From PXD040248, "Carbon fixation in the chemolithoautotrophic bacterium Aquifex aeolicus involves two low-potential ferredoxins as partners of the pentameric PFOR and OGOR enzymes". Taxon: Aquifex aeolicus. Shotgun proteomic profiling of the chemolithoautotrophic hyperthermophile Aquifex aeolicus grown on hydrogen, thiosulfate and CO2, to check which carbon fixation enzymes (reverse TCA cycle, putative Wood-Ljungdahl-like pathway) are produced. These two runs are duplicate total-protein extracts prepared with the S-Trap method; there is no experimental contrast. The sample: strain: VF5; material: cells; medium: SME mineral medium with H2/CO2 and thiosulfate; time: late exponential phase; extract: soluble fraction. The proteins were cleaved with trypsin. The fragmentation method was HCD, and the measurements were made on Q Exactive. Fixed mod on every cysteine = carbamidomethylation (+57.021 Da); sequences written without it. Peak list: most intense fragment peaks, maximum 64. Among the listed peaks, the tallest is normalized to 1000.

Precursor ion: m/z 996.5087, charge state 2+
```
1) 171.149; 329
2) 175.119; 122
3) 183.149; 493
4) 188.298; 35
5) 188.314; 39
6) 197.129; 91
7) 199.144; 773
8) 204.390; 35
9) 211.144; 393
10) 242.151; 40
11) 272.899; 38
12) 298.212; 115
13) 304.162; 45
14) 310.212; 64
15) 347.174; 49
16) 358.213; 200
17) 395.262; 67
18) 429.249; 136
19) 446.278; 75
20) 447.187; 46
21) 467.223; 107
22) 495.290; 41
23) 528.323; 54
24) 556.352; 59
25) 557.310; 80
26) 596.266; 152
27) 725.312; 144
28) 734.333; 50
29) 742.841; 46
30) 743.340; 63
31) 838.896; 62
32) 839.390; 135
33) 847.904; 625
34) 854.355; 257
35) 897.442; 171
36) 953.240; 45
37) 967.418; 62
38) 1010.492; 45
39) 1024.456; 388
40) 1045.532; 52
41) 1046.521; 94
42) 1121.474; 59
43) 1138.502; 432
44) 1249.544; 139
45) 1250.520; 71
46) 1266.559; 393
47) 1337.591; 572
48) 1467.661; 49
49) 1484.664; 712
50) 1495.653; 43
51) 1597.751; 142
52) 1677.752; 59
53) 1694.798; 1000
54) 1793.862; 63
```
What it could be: {"VVVPIFAQNGIEEEYER": 0.99}
PTMs: none | Chemical formula: C90H138N22O29 | Precursor error: +1.4 ppm | Share of listed intensity explained: 89% | Species: Aquifex aeolicus | Neutral mass: 1991.003 Da | Order not fixed by the main ion series: G10-I11
Annotated peaks:
```
1) 171.149; 329 (a2)
2) 175.119; 122 (y1)
3) 183.149; 493 (PI-CO internal)
4) 188.298; 35 (none)
5) 188.314; 39 (none)
6) 197.129; 91 (VP internal)
7) 199.144; 773 (b2)
8) 204.390; 35 (none)
9) 211.144; 393 (PI internal)
10) 242.151; 40 (none)
11) 272.899; 38 (none)
12) 298.212; 115 (b3)
13) 304.162; 45 (y2)
14) 310.212; 64 (VPI internal)
15) 347.174; 49 (none)
16) 358.213; 200 (PIF internal)
17) 395.262; 67 (b4)
18) 429.249; 136 (PIFA internal)
19) 446.278; 75 (none)
20) 447.187; 46 (none)
21) 467.223; 107 (y3)
22) 495.290; 41 (none)
23) 528.323; 54 (none)
24) 556.352; 59 (none)
25) 557.310; 80 (PIFAQ internal)
26) 596.266; 152 (y4)
27) 725.312; 144 (y5)
28) 734.333; 50 (none)
29) 742.841; 46 (y12++)
30) 743.340; 63 (y12++ 13C)
31) 838.896; 62 (y14-H2O++)
32) 839.390; 135 (y14-NH3++)
33) 847.904; 625 (y14++)
34) 854.355; 257 (y6)
35) 897.442; 171 (y15++)
36) 953.240; 45 (none)
37) 967.418; 62 (none)
38) 1010.492; 45 (none)
39) 1024.456; 388 (y8)
40) 1045.532; 52 (none)
41) 1046.521; 94 (none)
42) 1121.474; 59 (y9-NH3)
43) 1138.502; 432 (y9)
44) 1249.544; 139 (y10-NH3)
45) 1250.520; 71 (none)
46) 1266.559; 393 (y10)
47) 1337.591; 572 (y11)
48) 1467.661; 49 (none)
49) 1484.664; 712 (y12)
50) 1495.653; 43 (none)
51) 1597.751; 142 (y13)
52) 1677.752; 59 (none)
53) 1694.798; 1000 (y14)
54) 1793.862; 63 (y15)
```